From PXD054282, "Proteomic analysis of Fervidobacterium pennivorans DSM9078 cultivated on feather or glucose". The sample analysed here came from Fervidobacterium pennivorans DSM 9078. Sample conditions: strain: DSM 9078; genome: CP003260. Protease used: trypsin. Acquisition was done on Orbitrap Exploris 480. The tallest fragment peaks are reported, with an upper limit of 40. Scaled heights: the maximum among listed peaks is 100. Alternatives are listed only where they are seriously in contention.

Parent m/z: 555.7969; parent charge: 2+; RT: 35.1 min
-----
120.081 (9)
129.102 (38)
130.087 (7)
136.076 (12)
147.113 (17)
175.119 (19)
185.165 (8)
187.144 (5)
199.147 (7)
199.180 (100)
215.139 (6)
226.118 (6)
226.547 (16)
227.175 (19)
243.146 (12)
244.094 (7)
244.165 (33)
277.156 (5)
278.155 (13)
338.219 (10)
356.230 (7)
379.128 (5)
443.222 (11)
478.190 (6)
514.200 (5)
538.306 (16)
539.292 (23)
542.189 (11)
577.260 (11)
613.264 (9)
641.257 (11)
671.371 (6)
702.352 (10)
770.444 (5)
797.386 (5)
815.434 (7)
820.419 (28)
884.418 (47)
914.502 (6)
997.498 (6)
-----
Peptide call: IISSGM(ox)YVPK
How sure: 99%
Mods: oxidation on M6 | Molecular formula: C50H83N11O15S | Precursor error: +0.1 ppm | Intensity explained: 54% | Precursor neutral mass: 1109.579 Da
Matched peaks: 147.113 y1, 244.165 y2, 797.386 y7, 884.418 y8, 997.498 y9, 227.175 b2, 129.102 y1-H2O, 130.087 y1-NH3, 820.419 y8-CH4SO, 199.180 a2, 379.128 int SSGM(ox), 136.076 Y immonium